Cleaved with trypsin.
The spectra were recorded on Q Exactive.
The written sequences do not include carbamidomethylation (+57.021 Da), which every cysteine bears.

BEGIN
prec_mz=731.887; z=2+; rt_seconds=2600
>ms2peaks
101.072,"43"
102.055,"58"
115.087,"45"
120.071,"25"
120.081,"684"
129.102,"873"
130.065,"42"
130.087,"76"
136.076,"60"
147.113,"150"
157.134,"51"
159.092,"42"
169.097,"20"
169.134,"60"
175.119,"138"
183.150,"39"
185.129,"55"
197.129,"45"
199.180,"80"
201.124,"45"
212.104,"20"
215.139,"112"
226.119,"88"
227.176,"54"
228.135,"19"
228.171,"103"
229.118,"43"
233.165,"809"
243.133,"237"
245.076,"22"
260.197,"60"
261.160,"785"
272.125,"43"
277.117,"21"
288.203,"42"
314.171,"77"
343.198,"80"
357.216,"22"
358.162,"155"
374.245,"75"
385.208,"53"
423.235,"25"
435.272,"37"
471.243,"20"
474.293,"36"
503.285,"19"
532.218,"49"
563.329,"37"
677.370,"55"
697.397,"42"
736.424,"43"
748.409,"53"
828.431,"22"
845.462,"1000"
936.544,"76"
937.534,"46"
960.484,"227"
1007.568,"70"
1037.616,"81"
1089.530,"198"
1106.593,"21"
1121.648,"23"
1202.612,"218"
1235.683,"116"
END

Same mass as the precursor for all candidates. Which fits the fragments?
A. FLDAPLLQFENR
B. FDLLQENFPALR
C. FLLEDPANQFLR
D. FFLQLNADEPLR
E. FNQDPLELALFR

C, FLLEDPANQFLR.

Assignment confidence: confident, 99%
Labelled peaks: {"imm Q": 101.072, "imm E": 102.055, "imm F": 120.081, "int(PA)": 169.097, "y1": 175.119, "int(LL-28)": 199.180, "int(LE-28)": 215.139, "int(LL)": 227.176, "a2": 233.165, "int(LE)": 243.133, "int(ED)": 245.076, "b2": 261.160, "y2": 288.203, "int(LED)": 358.162, "b3": 374.245, "y7^2": 423.235, "y3": 435.272, "int(LLED)": 471.243, "b4": 503.285, "y4": 563.329, "y5": 677.370, "y6": 748.409, "y7-17": 828.431, "y7": 845.462, "y8": 960.484, "y9": 1089.530, "y10": 1202.612}